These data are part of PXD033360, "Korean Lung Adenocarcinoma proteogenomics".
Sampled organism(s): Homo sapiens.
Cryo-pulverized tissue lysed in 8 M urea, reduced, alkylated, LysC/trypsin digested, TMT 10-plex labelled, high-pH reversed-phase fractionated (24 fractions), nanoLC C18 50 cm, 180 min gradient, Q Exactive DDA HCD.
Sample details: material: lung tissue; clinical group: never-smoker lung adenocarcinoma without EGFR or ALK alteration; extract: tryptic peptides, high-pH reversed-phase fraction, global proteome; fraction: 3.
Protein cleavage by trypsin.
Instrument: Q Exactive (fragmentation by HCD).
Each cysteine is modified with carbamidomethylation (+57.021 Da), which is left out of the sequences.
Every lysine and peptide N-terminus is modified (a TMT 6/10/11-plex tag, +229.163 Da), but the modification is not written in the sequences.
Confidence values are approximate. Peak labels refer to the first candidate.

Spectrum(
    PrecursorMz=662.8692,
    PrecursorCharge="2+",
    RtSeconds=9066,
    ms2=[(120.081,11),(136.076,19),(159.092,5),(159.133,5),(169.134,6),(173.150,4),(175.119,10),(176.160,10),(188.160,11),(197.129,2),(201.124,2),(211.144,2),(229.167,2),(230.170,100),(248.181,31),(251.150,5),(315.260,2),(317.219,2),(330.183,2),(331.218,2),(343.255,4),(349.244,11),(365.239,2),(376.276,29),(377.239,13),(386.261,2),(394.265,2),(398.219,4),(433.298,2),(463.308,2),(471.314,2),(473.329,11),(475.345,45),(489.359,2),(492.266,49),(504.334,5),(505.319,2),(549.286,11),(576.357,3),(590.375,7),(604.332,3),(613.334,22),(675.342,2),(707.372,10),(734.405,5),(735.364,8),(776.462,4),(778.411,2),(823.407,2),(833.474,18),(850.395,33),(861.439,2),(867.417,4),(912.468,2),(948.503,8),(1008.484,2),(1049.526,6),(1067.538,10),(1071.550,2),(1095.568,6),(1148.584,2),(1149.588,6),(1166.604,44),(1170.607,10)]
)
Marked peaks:
ion	m/z
y2	475.345
y3	590.375
y5	833.474
y6	948.503
b1	377.239
b2	492.266
b3	549.286
b4	735.364
b5	850.395
b6(2+)	604.332
a1	349.244
a4	707.372
imm F	120.081
imm W	159.092
whole tag	230.170
Suggested sequence: FDGWDKV [very high]
Chemical formula: C57[13C]8H95N11[15N]2O16 | Theoretical neutral mass: 1323.7229 Da | Intensity explained: 51% | Bonds covered: 6 of 6 | From protein: Galectin-4 (LGALS4, P56470) | Position in protein: 68-74 | Peptide ends: one end was not made by the enzyme